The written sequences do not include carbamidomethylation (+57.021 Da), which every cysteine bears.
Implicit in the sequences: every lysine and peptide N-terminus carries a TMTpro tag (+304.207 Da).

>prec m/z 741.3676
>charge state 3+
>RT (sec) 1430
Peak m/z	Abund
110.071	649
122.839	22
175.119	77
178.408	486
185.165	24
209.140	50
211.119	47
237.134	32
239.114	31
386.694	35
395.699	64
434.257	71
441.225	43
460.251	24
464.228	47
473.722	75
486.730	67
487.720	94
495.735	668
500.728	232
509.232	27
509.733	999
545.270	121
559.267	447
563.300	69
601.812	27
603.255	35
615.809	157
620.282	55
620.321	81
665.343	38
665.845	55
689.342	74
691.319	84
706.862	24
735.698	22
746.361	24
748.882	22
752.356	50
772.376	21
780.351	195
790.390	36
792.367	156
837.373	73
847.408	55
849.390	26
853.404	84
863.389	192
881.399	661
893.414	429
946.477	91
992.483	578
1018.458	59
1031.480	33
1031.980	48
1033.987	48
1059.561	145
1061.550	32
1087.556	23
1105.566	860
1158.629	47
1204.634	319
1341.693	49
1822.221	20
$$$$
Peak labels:
ion	m/z
imm(H)	110.071
y(1)	175.119
int HV-CO	209.140
int TH-CO	211.119
int HV	237.134
int TH	239.114
b(1)	434.257
y(4)	460.251
b(6)-H2O++	500.728
b(6)++	509.733
b(7)++	559.267
b(2)	563.300
y(5)-NH3	603.255
b(8)++	615.809
y(5)	620.282
b(3)	620.321
b(9)++	665.343
b(9)++ iso1	665.845
y(6)	691.319
b(10)-H2O++	706.862
precursor-NH3+++	735.698
a(4)	752.356
b(4)	780.351
y(7)	792.367
a(5)	853.404
b(5)-H2O	863.389
b(5)	881.399
y(8)	893.414
y(9)	992.483
b(6)	1018.458
y(10)-H2O	1087.556
y(10)	1105.566
y(11)	1204.634
y(12)	1341.693
Peptide: EEGCTHVIVTTACGS[+27.9949]LR
Estimated probability: 85%
Monoisotopic mass: 2221.0792 Da
Error: +0.8 ppm
Matched intensity: 73%
Cleavages seen: 14 of 16
From protein: S-methyl-5'-thioadenosine phosphorylase (MTAP, Q13126)
Precursor neutral mass: 2221.081 Da

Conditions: The sample was sourced from Homo sapiens. The sample: strain: HCT116; material: cell lysate; extract: soluble fraction after 48-58 °C heat gradient; multiplexed treatments: water control, O-acetyl-ADP-ribose, ADP-ribose, nicotinamide, NAD, AMP (1 mM each). Digestion protease: trypsin. The spectra come from Orbitrap Fusion Lumos, and fragmentation was by HCD.